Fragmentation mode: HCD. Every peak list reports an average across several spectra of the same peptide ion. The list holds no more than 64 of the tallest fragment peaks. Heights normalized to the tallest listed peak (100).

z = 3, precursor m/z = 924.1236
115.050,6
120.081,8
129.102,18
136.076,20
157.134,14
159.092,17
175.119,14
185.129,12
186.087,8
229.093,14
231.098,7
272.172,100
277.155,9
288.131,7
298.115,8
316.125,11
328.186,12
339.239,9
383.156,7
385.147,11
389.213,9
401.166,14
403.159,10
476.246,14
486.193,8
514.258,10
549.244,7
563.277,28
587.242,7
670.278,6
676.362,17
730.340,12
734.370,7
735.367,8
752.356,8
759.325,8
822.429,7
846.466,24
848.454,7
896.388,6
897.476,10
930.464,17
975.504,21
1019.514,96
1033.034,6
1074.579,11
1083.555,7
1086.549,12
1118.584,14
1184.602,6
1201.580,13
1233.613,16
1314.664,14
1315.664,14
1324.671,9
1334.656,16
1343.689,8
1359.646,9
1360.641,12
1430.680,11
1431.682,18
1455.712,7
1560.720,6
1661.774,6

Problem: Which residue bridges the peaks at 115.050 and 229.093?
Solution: Spacing 114.043 -> asparagine (N), residue mass 114.043.

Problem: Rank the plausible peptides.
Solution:
  [+43.0058]-ANSSTTTAAEPLKMSYVEGLLSSNQK: 99%

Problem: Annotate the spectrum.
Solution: 389.213 -> y3; 476.246 -> y4; 563.277 -> y5; 676.362 -> y6; 846.466 -> y8; 975.504 -> y9; 1074.579 -> y10; 1324.671 -> y12; 1455.712 -> y13; 897.476 -> y16++; 1033.034 -> y19++; 1083.555 -> y20++; 1184.602 -> y22++; 115.050 -> b1; 229.093 -> b2; 316.125 -> b3; 403.159 -> b4; 129.102 -> y1-H2O; 298.115 -> b3-H2O; 385.147 -> b4-H2O; 486.193 -> b5-H2O; 587.242 -> b6-H2O; 759.325 -> b8-H2O; 288.131 -> a3; 339.239 -> int. PLK; 136.076 -> imm(Y)

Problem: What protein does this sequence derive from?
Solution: Phosphate acetyltransferase (pta, P0A9M8), residues 59 to 84.

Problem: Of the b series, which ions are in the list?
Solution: b1, b2, b3 and b4.

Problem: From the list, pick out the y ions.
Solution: y3, y4, y5, y6, y8, y9, y10, y12, y13, y16, y19, y20 and y22.

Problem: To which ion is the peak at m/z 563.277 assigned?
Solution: m/z: 563.277 | Ion: y5 | Description: the last 5 residues (SSNQK), charge 1+